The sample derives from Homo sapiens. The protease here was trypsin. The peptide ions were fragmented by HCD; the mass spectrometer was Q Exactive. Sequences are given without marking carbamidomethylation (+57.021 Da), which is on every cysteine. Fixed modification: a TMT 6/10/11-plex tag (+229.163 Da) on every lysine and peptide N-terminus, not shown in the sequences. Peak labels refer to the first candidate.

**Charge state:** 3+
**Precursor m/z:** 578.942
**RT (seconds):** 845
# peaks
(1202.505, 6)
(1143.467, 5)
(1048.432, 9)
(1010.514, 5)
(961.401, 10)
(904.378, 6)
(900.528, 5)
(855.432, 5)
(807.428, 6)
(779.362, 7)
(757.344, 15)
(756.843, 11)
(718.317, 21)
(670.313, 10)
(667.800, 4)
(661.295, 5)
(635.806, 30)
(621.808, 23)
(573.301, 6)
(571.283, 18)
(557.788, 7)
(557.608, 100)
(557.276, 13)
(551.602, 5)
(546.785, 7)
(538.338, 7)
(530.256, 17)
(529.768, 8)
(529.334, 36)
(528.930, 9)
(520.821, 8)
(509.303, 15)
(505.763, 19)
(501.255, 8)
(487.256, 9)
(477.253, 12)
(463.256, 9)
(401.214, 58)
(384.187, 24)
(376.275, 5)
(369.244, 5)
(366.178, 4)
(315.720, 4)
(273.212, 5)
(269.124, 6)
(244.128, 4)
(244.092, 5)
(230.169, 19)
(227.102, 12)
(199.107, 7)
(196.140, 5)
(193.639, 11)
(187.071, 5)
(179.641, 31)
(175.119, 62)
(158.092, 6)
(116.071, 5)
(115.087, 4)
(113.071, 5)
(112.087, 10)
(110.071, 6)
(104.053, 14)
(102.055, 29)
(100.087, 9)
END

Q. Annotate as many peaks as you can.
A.
557.608 precursor-CH4SO(3+)
175.119 y1
401.214 y3
102.055 imm E
384.187 y3-NH3
718.317 y6
230.169 intact tag
530.256 y4
104.053 imm M
193.639 b1(2+)
112.087 imm R-NH3
961.401 y9
1048.432 y10
573.301 b3-NH3
904.378 y8
158.092 y1-NH3
1202.505 y12
661.295 y5
1010.514 b9-CH4SO
244.092 int. GGE
667.800 b11(2+)

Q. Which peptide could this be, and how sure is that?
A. {"RM[Oxidation]GPSGGEGMEPER": 0.98}